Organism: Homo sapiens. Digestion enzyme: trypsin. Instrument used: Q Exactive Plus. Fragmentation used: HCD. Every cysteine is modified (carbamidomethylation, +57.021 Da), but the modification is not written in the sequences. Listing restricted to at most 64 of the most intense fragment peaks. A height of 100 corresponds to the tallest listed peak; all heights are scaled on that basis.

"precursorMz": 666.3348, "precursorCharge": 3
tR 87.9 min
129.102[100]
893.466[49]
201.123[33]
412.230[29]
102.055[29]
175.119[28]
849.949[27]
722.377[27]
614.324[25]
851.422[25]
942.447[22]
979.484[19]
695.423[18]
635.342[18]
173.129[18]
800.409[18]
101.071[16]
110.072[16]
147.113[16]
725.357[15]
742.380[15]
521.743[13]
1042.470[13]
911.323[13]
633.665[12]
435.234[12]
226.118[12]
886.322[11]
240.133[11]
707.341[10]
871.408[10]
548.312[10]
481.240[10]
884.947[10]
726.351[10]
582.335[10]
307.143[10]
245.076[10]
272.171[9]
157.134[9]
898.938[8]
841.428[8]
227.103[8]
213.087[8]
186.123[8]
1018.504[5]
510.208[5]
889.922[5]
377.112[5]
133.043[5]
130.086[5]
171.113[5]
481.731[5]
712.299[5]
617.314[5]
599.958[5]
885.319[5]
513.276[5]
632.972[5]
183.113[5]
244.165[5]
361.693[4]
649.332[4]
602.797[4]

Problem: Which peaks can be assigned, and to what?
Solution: 175.119: y1 | 548.312: y5 | 635.342: y6 | 722.377: y7 | 361.693: y7++ | 851.422: y8 | 979.484: y9 | 602.797: y11++ | 898.938: y16++ | 942.447: y17++ | 201.123: b2 | 1018.504: b9 | 481.240: y9-H2O++ | 481.731: y9-NH3++ | 800.409: y15-H3PO4++ | 849.949: y16-H3PO4++ | 889.922: y16-H2O++ | 893.466: y17-H3PO4++ | 183.113: b2-H2O | 695.423: b7-H3PO4 | 173.129: a2 | 633.665: p-H3PO4+++ | 226.118: PQ internal | 101.071: Q immonium | 102.055: E immonium

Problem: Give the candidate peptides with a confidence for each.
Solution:
1. ISVGRLS[+79.9663]PQQESSASSKR (confidence 99%)

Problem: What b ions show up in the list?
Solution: b2 and b9.